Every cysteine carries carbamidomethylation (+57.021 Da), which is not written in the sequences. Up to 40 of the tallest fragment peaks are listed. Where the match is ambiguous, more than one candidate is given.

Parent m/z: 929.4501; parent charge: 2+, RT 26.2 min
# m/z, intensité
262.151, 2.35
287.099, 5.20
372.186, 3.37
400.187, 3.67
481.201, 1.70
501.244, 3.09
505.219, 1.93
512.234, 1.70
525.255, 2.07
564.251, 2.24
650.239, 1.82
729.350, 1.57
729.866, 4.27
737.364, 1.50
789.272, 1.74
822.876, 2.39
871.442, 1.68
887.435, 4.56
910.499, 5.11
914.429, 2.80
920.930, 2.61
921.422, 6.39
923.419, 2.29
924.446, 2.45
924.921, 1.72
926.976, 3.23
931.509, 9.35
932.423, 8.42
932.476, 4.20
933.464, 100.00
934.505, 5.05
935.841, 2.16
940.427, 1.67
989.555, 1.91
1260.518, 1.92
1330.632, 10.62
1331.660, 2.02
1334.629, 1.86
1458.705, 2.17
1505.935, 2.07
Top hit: DGNIKPLDENASSGSPTR 0.60
Measured neutral mass: 1856.886 Da
Identified fragments: 287.099 is b3, 400.187 is b4, 729.866 is y14^2, 920.930 is prec-NH3^2, 1330.632 is y13, 1458.705 is y14

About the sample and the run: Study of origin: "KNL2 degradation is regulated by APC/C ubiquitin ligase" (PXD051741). Sample from Arabidopsis thaliana. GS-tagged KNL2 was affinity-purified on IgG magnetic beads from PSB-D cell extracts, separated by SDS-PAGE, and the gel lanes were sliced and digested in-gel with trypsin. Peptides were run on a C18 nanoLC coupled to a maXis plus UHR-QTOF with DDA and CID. Experimental condition: extract: IgG bead affinity purification, in-gel tryptic digest. The proteins underwent trypsin digestion. The experiment used maXis as its mass spectrometer.